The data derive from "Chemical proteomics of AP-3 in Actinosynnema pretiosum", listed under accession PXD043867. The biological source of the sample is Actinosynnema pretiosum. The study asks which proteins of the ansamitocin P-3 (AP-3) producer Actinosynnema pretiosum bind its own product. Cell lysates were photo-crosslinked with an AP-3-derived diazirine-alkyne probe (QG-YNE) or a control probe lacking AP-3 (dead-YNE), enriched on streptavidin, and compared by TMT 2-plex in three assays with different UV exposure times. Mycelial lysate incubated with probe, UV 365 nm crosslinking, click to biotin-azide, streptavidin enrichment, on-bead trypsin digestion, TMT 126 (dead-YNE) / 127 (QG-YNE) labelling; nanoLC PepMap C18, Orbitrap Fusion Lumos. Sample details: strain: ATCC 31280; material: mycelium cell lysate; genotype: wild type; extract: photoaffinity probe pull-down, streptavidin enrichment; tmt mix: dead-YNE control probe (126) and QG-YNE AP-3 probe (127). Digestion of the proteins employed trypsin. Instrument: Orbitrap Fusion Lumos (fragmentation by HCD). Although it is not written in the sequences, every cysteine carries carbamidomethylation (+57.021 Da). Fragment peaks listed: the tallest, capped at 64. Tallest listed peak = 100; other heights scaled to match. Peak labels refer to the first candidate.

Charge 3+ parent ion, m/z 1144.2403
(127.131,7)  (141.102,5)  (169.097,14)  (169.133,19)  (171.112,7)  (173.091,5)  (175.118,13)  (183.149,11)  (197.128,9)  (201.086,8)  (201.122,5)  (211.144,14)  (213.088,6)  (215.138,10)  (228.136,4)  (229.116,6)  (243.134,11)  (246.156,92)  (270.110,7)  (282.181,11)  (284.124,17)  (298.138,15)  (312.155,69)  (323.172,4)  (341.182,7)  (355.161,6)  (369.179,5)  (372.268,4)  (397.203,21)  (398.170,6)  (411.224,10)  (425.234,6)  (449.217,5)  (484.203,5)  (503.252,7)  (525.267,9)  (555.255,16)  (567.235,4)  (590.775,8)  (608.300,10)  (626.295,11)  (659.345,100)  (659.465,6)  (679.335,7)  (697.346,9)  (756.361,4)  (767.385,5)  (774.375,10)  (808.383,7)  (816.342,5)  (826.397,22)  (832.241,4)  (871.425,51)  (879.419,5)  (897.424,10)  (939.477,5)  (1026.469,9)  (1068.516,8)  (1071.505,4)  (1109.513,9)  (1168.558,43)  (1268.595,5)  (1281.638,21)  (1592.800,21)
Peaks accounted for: 175.118: y1 +R | 246.156: y2 +A | 503.252: y5 +AAD | 659.345: y7 +GV | 774.375: y8 +D | 871.425: y9 +P | 1071.505: y11 +AE | 1168.558: y12 +P | 1281.638: y13 +L | 1592.800: y16 +PVD | 243.134: b2 +LE | 767.385: b8 | 939.477: b10 +TA | 1068.516: b11 +E | 1268.595: b13 +AE | 756.361: y8-H2O | 215.138: a2 | 141.102: internal PA-CO | 169.097: internal PA | 169.133: internal VP-CO | 171.112: internal AV | 173.091: internal AT | 183.149: internal PL-CO | 197.128: internal VP | 201.086: internal AE | 201.122: internal VE-CO | 211.144: internal PL | 213.088: internal PD | 229.116: internal VE | 270.110: internal PDG | 282.181: internal PLA | 298.138: internal PAE | 312.155: internal PVD | 369.179: internal PDGV | 411.224: internal EPLA | 525.267: internal PLADGA
Putative peptide: LEPLADGATAEAETAAVEVPVDLPAEPDGVAADAR, probability 90%
Modified residues: none; Formula: C147H236N38O56; Calculated mass: 3429.6787 Da; Cleavages seen: 15 of 34; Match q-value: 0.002; Protein: biotin carboxylase (KCV87_34620, A0AA45R489); Residues: 654-688; Measured neutral mass: 3429.699 Da